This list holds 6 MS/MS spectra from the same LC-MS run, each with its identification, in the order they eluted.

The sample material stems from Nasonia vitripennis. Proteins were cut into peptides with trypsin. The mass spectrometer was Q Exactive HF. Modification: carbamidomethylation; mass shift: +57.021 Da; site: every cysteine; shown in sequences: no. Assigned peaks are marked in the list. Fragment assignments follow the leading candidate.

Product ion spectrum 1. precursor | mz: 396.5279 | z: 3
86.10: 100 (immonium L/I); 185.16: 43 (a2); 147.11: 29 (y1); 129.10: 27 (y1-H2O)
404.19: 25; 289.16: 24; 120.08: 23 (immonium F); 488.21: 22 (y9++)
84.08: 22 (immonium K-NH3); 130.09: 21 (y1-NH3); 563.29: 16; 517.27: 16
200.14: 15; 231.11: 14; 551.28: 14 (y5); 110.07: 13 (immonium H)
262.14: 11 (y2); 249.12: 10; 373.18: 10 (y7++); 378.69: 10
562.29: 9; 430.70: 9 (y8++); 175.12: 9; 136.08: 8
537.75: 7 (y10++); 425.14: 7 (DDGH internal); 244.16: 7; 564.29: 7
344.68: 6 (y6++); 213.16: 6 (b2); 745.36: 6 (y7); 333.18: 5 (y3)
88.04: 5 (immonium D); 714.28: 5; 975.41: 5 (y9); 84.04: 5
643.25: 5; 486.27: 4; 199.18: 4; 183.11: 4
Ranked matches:
- LVDDGHFAADK - high
Formula: C52H78N14O18
Order taken from the database: F7-A8

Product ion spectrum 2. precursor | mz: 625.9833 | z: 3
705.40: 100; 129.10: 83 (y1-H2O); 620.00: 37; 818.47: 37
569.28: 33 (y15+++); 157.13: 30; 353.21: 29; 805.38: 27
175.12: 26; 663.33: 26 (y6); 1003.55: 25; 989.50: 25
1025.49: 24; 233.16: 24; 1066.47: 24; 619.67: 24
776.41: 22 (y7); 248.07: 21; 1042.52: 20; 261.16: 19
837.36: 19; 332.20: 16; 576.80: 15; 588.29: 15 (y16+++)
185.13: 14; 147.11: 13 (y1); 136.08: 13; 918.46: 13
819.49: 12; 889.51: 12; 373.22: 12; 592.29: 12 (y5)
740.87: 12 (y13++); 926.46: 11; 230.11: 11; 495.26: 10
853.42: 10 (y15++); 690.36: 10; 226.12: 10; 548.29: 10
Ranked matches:
- LGPQM[Oxidation]LSNDKLATSQEK - fairly high
Formula: C78H134N22O29S
Order taken from the database: P3-Q4, M5-K10, T13-E16

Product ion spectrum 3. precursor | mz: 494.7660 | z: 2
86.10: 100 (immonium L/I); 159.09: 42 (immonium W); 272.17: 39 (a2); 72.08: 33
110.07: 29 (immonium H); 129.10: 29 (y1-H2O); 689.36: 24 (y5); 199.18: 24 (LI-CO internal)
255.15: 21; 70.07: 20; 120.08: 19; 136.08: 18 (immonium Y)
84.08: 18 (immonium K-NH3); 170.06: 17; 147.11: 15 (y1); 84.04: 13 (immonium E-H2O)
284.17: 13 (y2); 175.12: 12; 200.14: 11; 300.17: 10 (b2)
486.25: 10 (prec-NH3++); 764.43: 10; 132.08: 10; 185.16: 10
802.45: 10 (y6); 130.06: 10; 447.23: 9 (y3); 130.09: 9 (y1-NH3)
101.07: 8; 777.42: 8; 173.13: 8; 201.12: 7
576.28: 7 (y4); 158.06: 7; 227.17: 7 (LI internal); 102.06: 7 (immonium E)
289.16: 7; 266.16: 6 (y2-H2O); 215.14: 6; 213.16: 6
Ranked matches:
- WLIEYHK - high
Formula: C49H69N11O11
Order taken from the database: none

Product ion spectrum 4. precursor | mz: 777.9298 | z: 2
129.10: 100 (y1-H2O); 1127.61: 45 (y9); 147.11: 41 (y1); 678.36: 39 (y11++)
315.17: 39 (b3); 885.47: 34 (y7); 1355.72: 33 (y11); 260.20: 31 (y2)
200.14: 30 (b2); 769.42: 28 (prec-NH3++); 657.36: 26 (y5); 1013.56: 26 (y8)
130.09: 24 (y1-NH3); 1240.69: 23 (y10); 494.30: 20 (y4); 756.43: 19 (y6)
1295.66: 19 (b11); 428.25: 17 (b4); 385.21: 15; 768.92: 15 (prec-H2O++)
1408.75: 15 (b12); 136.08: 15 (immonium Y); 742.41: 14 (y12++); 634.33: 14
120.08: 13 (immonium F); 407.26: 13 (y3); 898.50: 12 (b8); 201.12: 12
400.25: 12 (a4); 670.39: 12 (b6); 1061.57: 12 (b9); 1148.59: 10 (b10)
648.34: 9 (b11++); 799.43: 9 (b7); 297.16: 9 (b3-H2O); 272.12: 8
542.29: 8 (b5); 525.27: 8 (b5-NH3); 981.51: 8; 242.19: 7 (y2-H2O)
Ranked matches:
- AKDINKEVYSFLK - high
Formula: C72H115N17O21
Species: Nasonia vitripennis
Order taken from the database: none

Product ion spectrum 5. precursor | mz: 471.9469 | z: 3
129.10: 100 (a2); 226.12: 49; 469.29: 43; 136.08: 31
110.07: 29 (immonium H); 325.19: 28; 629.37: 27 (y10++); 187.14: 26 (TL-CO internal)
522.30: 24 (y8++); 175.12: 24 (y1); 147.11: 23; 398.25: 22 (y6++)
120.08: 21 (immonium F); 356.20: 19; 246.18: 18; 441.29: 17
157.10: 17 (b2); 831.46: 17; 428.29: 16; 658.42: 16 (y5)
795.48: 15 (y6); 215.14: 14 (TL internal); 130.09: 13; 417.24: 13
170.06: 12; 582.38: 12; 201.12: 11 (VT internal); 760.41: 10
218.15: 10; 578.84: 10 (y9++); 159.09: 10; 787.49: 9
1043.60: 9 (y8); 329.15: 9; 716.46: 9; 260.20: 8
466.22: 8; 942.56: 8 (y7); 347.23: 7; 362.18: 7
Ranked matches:
- GVTLTFHEILKR - high
Formula: C65H108N18O17
Species: Nasonia vitripennis
Order taken from the database: G1-V2, E8-K11

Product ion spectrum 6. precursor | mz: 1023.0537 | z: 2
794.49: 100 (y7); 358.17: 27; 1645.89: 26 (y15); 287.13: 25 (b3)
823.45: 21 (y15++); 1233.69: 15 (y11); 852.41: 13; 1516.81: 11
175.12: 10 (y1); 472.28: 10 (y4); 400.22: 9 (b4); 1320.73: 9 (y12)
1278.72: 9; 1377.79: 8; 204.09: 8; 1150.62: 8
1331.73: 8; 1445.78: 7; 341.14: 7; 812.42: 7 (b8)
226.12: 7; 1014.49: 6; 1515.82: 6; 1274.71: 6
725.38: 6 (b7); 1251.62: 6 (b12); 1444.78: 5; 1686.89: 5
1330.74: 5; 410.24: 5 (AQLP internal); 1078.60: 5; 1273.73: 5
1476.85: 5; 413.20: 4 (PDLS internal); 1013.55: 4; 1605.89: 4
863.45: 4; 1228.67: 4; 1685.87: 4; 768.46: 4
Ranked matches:
- SAQLPDLSPNLDPPKPSIR - fairly high
Formula: C90H149N25O29
Order taken from the database: S1-Q3, P5-L7, P9-D12, P13-K15, P16-I18